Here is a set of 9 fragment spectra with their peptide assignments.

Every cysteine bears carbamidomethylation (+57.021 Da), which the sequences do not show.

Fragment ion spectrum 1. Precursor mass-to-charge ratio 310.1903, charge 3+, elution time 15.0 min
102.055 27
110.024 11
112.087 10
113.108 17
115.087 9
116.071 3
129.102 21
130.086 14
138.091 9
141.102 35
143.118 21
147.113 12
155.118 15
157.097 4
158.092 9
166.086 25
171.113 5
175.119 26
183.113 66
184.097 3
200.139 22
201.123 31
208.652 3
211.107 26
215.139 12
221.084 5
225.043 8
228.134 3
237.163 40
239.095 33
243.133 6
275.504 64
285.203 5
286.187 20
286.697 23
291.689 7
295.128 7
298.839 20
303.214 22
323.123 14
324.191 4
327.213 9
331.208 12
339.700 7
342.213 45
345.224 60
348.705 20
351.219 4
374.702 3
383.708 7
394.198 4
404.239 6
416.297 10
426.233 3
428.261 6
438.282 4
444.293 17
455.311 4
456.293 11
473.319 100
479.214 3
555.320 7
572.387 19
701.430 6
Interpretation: NLEVGIRK
Probability correct: 0.99
PTMs: none; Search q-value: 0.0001
Peak annotations: 102.055 is E immonium; 112.087 is R-NH3 immonium; 129.102 is y1-H2O; 130.086 is y1-NH3; 147.113 is y1; 200.139 is a2; 208.652 is y3++; 211.107 is b2-NH3; 228.134 is b2; 237.163 is y4++; 285.203 is y2-H2O; 286.187 is y2-NH3; 286.697 is y5++; 303.214 is y2; 327.213 is int GIR; 342.213 is y6-H2O++; 351.219 is y6++; 416.297 is y3; 455.311 is y4-H2O; 456.293 is y4-NH3; 473.319 is y4; 572.387 is y5; 701.430 is y6

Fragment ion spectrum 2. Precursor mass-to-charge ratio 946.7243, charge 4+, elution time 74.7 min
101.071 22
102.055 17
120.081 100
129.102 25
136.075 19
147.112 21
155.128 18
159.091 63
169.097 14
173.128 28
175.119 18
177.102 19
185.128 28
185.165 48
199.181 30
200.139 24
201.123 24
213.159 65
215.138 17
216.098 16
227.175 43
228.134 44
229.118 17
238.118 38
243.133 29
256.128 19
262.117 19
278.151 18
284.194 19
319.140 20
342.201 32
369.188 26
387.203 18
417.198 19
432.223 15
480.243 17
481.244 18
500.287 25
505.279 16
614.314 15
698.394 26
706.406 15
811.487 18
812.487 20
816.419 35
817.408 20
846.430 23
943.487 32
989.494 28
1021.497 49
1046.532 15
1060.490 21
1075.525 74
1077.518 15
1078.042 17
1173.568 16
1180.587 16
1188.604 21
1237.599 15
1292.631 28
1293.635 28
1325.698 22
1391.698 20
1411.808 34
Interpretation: VLVQTLCEPASIGFNIGDVQVM(+15.99)AHLPDVCVNLMK
Probability correct: 0.90
PTMs: oxidation on M22; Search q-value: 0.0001
Peak annotations: 101.071 is Q immonium; 102.055 is E immonium; 120.081 is F immonium; 129.102 is y1-H2O; 147.112 is y1; 185.165 is a2; 213.159 is b2; 238.118 is int PAS-H2O; 256.128 is int PAS; 278.151 is y2; 319.140 is int GFN; 432.223 is y7++; 505.279 is y4; 846.430 is y7-NH3; 943.487 is b8; 989.494 is y18-CH4SO++; 1021.497 is y18++; 1075.525 is y9; 1078.042 is y19++; 1180.587 is b11-H2O; 1188.604 is y10; 1293.635 is y23++

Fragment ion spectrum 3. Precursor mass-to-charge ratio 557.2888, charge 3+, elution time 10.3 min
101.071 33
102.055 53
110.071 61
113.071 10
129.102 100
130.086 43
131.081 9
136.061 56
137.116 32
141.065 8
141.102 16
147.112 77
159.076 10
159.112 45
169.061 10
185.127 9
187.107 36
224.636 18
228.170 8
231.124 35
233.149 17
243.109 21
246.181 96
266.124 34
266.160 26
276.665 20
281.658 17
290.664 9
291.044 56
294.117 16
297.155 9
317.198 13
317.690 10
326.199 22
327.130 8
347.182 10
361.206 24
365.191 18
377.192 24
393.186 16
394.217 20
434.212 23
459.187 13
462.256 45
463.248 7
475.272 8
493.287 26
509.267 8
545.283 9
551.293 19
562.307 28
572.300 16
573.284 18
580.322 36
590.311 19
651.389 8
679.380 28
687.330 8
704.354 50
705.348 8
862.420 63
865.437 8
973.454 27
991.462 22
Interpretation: KHQVSVEGTNQTDVK
Probability correct: 0.99
PTMs: none; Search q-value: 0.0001
Peak annotations: 101.071 is Q immonium; 102.055 is E immonium; 110.071 is H immonium; 129.102 is y1-H2O; 130.086 is y1-NH3; 131.081 is int GT-CO; 141.065 is int GT-H2O; 147.112 is y1; 159.076 is int GT; 159.112 is int VS-CO; 187.107 is int VS; 228.170 is y2-H2O; 243.109 is int NQ; 246.181 is y2; 266.124 is int HQ; 266.160 is b2; 281.658 is b5-H2O++; 290.664 is b5++; 361.206 is y3; 365.191 is int HQV; 377.192 is b3-NH3; 394.217 is b3; 462.256 is y4; 475.272 is b4-H2O; 493.287 is b4; 562.307 is b5-H2O; 572.300 is y5-H2O; 573.284 is y5-NH3; 580.322 is b5; 590.311 is y5; 651.389 is a6; 679.380 is b6; 687.330 is y6-NH3; 704.354 is y6; 862.420 is y8; 865.437 is b8; 973.454 is y9-H2O; 991.462 is y9

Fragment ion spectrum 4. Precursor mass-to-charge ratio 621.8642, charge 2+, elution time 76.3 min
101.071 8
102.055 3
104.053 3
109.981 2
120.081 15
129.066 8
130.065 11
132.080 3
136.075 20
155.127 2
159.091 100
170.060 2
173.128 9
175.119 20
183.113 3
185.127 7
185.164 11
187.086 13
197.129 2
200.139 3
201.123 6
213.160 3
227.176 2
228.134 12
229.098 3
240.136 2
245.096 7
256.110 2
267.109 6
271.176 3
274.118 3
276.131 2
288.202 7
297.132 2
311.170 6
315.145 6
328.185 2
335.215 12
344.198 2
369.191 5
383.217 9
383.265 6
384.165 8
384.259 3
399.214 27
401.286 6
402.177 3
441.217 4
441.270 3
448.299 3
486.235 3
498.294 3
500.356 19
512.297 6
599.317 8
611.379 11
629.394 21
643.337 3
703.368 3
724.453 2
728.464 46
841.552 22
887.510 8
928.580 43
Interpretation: GAWSLVEVLIR
Probability correct: 0.99
PTMs: none; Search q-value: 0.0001
Peak annotations: 101.071 is a2; 102.055 is E immonium; 129.066 is b2; 159.091 is W immonium; 173.128 is int SL-CO; 175.119 is y1; 183.113 is int SL-H2O; 185.164 is int LV-CO; 201.123 is int SL; 213.160 is int LV; 227.176 is int LI; 256.110 is int WS-H2O; 271.176 is y2-NH3; 274.118 is int WS; 288.202 is y2; 297.132 is b3-H2O; 315.145 is b3; 328.185 is int VEV; 384.165 is b4-H2O; 384.259 is y3-NH3; 401.286 is y3; 402.177 is b4; 441.270 is int LVEV; 500.356 is y4; 611.379 is y5-H2O; 629.394 is y5; 728.464 is y6; 841.552 is y7; 928.580 is y8

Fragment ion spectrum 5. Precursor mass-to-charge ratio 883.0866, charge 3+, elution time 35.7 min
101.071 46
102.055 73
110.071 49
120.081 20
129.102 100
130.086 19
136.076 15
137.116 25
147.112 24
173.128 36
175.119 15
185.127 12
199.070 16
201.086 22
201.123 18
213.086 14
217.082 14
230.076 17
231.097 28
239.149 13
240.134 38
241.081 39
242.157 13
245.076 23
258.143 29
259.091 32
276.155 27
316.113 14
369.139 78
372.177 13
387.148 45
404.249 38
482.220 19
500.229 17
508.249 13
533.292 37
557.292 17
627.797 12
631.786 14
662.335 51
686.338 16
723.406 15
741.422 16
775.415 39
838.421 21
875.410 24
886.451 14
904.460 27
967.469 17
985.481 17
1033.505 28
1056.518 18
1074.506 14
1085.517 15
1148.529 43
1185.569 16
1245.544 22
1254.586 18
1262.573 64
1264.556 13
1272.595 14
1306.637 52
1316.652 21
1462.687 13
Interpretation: EEQLKIDEAESLNDEELEEKEK
Probability correct: 0.99
PTMs: none; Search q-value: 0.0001
Peak annotations: 101.071 is Q immonium; 102.055 is a1; 129.102 is y1-H2O; 130.086 is y1-NH3; 147.112 is y1; 173.128 is int SL-CO; 199.070 is int ES-H2O; 201.086 is int EA; 201.123 is int SL; 217.082 is int ES; 230.076 is int ND; 231.097 is a2; 241.081 is b2-H2O; 245.076 is int DE; 258.143 is y2-H2O; 259.091 is b2; 276.155 is y2; 316.113 is int DEA; 369.139 is b3-H2O; 372.177 is int EEL; 387.148 is b3; 404.249 is y3; 482.220 is b4-H2O; 500.229 is b4; 508.249 is y8-H2O++; 533.292 is y4; 627.797 is b11-H2O++; 631.786 is y10++; 662.335 is y5; 723.406 is b6-H2O; 775.415 is y6; 838.421 is b7-H2O; 886.451 is y7-H2O; 904.460 is y7; 967.469 is b8-H2O; 985.481 is b8; 1033.505 is y8; 1056.518 is b9; 1074.506 is y18++; 1148.529 is y9; 1185.569 is b10; 1245.544 is y10-NH3; 1254.586 is b11-H2O; 1262.573 is y10; 1272.595 is b11; 1462.687 is y12

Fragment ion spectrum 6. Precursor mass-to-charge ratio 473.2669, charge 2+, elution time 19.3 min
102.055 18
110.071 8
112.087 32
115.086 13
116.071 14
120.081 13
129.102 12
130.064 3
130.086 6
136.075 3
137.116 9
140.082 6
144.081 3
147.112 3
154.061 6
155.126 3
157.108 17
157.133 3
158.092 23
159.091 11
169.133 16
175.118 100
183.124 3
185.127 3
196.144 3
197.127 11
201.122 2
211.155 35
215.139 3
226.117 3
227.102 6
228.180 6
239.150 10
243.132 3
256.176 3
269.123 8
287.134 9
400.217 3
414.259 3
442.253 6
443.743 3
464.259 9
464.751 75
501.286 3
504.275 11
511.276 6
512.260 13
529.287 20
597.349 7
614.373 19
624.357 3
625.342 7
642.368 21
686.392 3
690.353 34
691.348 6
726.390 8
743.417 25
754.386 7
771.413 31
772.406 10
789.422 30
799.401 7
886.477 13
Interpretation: RVWSLER
Probability correct: 0.99
PTMs: none; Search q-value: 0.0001
Peak annotations: 102.055 is E immonium; 112.087 is R-NH3 immonium; 157.108 is y1-H2O; 158.092 is y1-NH3; 159.091 is W immonium; 175.118 is y1; 201.122 is int SL; 215.139 is int LE-CO; 228.180 is a2; 239.150 is b2-NH3; 243.132 is int LE; 256.176 is b2; 287.134 is y2-NH3; 400.217 is y3-NH3; 414.259 is a3; 442.253 is b3; 464.259 is prec-H2O++; 464.751 is prec-NH3++; 504.275 is y4; 511.276 is b4-H2O; 512.260 is b4-NH3; 529.287 is b4; 614.373 is a5; 624.357 is b5-H2O; 625.342 is b5-NH3; 642.368 is b5; 690.353 is y5; 743.417 is a6; 754.386 is b6-NH3; 771.413 is b6; 789.422 is y6

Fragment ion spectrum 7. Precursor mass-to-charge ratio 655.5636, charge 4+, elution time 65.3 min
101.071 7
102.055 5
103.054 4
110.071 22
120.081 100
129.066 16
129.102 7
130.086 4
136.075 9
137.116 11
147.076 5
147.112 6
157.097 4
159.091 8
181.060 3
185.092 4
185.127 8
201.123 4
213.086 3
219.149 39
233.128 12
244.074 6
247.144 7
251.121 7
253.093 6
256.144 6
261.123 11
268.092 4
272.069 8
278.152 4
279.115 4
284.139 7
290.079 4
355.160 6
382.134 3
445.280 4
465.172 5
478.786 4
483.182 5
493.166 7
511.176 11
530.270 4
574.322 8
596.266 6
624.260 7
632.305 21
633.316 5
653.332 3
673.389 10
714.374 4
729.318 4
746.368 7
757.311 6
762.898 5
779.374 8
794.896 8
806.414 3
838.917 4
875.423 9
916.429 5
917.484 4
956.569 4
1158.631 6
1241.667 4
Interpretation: FVEEDHIPYINAFQHFPEQMK
Probability correct: 0.90
PTMs: none; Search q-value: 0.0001
Peak annotations: 101.071 is Q immonium; 102.055 is E immonium; 110.071 is H immonium; 120.081 is F immonium; 129.102 is y1-H2O; 130.086 is y1-NH3; 136.075 is Y immonium; 147.112 is y1; 219.149 is a2; 247.144 is b2; 253.093 is int DH; 261.123 is y2-NH3; 278.152 is y2; 355.160 is int PEQ; 382.134 is int EDH; 511.176 is int EEDH; 632.305 is y5; 729.318 is a6; 757.311 is b6; 779.374 is y6; 875.423 is y14++; 916.429 is y7

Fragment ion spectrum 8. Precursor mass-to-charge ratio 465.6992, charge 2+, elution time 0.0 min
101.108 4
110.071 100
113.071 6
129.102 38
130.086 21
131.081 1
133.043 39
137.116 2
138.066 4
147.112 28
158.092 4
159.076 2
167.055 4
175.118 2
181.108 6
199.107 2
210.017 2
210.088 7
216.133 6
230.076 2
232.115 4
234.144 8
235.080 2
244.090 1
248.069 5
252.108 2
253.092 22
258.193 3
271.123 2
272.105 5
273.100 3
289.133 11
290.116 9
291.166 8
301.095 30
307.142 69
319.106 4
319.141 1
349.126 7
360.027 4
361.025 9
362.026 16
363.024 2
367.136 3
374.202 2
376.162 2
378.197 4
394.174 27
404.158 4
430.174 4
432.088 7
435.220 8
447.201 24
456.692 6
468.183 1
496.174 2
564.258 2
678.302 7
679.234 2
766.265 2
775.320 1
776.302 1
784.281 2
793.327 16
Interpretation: HDNEGSGSK
Probability correct: 0.99
PTMs: none; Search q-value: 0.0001
Peak annotations: 101.108 is K immonium; 110.071 is H immonium; 129.102 is y1-H2O; 130.086 is y1-NH3; 147.112 is y1; 216.133 is y2-H2O; 230.076 is int DN; 234.144 is y2; 235.080 is b2-H2O; 244.090 is int NE; 253.092 is b2; 291.166 is y3; 349.126 is b7++; 367.136 is b3; 378.197 is y4; 435.220 is y5; 456.692 is prec-H2O++; 468.183 is a4; 496.174 is b4; 564.258 is y6; 678.302 is y7; 679.234 is b7-H2O; 766.265 is b8-H2O; 775.320 is y8-H2O; 776.302 is y8-NH3; 784.281 is b8; 793.327 is y8

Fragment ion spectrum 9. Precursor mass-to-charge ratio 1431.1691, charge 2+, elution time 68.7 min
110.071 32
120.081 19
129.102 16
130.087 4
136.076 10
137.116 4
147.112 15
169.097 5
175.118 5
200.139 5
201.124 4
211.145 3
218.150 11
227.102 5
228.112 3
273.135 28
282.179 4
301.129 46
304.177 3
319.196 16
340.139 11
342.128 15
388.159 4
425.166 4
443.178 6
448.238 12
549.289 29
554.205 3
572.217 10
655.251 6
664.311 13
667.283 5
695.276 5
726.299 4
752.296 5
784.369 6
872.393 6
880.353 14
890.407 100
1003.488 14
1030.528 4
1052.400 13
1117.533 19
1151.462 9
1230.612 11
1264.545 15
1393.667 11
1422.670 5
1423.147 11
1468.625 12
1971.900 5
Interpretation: HYSSGYGQGDVLGFYINLPEDTETAK
Probability correct: 0.99
PTMs: none; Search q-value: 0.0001
Peak annotations: 110.071 is H immonium; 120.081 is F immonium; 129.102 is y1-H2O; 130.087 is y1-NH3; 136.076 is Y immonium; 147.112 is y1; 200.139 is y2-H2O; 201.124 is y2-NH3; 218.150 is y2; 227.102 is int PE; 273.135 is a2; 301.129 is b2; 319.196 is y3; 342.128 is int PED; 388.159 is b3; 443.178 is int PEDT; 448.238 is y4; 549.289 is y5; 572.217 is int PEDTE; 664.311 is y6; 667.283 is a6; 695.276 is b6; 752.296 is b7; 872.393 is y8-H2O; 880.353 is b8; 890.407 is y8; 1003.488 is y9; 1052.400 is b10; 1117.533 is y10; 1151.462 is b11; 1230.612 is y11; 1264.545 is b12; 1393.667 is y12; 1468.625 is b14; 1971.900 is b18

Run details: The origin of the sample is Homo sapiens. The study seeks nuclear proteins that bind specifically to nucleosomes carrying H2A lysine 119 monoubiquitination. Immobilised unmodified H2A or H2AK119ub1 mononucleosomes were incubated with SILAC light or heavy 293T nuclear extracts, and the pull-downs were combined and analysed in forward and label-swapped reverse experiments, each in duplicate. The sample: strain: HEK293T; material: nuclear extract pull-down; extract: mononucleosome pull-down, in-gel digest; bait: H2AK119ub1 mononucleosome and unmodified H2A mononucleosome mixed. Proteolysis was carried out with trypsin. Instrument used: Q Exactive. Fragmentation used: HCD.